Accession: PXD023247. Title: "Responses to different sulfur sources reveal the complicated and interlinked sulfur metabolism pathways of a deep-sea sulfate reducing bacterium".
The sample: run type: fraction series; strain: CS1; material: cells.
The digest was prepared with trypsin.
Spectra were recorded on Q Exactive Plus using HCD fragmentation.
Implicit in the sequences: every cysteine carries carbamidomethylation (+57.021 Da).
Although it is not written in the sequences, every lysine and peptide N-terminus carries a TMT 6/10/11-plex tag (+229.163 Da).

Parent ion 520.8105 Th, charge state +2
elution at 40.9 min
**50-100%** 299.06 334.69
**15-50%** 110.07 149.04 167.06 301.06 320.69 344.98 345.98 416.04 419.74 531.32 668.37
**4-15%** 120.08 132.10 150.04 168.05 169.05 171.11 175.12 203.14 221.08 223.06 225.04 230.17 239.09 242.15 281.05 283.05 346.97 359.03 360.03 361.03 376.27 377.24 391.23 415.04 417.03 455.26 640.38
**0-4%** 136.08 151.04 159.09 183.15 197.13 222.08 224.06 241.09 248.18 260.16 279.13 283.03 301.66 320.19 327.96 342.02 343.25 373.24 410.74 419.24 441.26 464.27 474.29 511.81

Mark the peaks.
b4(2+) at 334.69; b4 at 668.37; imm H at 110.07; b3 at 531.32; b5(2+) at 391.23; b6(2+) at 455.26; whole tag at 230.17; a4 at 640.38; y2-18 at 242.15; y1 at 132.10; b1 at 343.25; parent-18(2+) at 511.81; b2 at 474.29; y2 at 260.16; y3 at 373.24

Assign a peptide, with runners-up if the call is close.
  LMGHIQI, probability 0.95